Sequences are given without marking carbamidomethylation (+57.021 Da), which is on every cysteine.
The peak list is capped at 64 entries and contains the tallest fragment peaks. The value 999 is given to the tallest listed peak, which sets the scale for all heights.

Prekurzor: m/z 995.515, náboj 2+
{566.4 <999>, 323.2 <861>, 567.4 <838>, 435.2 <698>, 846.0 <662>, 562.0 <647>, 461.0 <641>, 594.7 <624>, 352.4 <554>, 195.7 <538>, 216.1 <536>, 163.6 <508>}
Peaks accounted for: none made
Candidate: unknown
Observed mass: 1989.015 Da

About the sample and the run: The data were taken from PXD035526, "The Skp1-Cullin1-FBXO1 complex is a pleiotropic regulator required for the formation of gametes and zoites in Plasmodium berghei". The sample is from Plasmodium berghei anka. Sample details: strain: ANKA; extract: anti-HA co-immunoprecipitation. Fragment masses are of low resolution, good to about 0.5 m/z.